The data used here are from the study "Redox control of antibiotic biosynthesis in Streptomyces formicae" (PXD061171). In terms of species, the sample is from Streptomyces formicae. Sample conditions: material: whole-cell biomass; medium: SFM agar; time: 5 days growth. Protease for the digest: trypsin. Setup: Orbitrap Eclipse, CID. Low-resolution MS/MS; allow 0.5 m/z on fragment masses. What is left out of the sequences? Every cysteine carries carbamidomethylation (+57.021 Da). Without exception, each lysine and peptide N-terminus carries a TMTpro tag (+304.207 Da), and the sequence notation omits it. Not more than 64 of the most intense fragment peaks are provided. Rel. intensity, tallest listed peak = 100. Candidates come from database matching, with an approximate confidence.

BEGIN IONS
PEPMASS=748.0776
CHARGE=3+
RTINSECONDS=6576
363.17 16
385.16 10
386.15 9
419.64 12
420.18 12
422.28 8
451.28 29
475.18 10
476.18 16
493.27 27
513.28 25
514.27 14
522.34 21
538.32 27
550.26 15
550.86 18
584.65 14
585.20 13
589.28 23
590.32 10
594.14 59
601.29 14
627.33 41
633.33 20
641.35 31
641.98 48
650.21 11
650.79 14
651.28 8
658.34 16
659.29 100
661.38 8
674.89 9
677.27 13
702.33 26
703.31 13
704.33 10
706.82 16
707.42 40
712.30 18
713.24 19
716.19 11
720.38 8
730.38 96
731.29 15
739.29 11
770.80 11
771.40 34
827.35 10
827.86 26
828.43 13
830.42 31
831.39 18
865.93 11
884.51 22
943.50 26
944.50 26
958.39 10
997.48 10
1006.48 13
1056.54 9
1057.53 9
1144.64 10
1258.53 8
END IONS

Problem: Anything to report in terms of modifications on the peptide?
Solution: Negative.

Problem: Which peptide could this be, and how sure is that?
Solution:
#1 AHPDIFNSLLQILEDGR - 99%

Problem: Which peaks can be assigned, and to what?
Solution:
476.18  y4
589.28  y5
702.33  y6
830.42  y7
943.50  y8
1056.54  y9
865.93  y15^2+
513.28  b2
363.17  b4^2+
493.27  b6^2+
550.26  b7^2+
594.14  b8^2+
650.79  b9^2+
706.82  b10^2+
771.40  b11^2+
827.35  b12^2+
884.51  b13^2+
1006.48  b15^2+
641.35  b9-18^2+
590.32  y5 M+1
703.31  y6 M+1
831.39  y7 M+1

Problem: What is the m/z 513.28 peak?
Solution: The signal at m/z 513.28 is annotated b2: the first 2 residues (AH), charge 1+.

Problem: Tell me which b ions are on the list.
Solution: b2, b4, b6, b7, b8, b9, b10, b11, b12, b13 and b15.

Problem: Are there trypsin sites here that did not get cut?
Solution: None present.